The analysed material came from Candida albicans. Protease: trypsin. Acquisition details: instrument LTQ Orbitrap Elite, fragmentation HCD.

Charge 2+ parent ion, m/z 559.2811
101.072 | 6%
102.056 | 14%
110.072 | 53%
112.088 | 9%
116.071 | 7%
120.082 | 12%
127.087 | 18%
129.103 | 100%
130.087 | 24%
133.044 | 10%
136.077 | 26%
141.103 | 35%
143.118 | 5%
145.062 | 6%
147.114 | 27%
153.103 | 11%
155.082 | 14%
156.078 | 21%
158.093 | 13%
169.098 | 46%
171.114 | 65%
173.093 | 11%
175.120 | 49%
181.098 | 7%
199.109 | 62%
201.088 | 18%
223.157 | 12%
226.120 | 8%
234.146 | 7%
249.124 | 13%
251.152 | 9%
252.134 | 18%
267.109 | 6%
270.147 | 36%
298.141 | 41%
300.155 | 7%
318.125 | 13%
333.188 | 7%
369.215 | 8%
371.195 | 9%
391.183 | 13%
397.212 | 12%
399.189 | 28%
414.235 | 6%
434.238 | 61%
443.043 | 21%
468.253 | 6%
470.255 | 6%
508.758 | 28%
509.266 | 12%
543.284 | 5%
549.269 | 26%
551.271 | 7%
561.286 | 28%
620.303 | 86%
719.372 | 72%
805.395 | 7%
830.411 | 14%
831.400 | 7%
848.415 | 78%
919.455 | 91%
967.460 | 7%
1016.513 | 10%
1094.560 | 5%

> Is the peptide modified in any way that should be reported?
No.

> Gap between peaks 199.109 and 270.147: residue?
The residue matching the gap of 71.038 is alanine (A), residue mass 71.037.

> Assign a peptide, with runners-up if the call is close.
TPAEVADTSAR
Confidence in the match: confident

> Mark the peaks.
  102.056 imm E
  112.088 imm R-17
  141.103 internal PA-28
  158.093 y1-17
  169.098 internal PA
  171.114 a2
  173.093 internal AE-28
  175.120 y1
  181.098 b2-18
  199.109 b2
  201.088 internal AE
  252.134 b3-18
  270.147 b3
  298.141 internal PAE
  300.155 internal AEV
  333.188 y3
  371.195 a4
  397.212 internal PAEV
  399.189 b4
  434.238 y4
  508.758 y10^2
  549.269 y5
  620.303 y6
  719.372 y7
  830.411 y8-18
  848.415 y8
  919.455 y9
  1016.513 y10

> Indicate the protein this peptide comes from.
VLRF1 domain-containing protein (CAALFM_C210850CA, Q5A5N1), residues 433 to 443.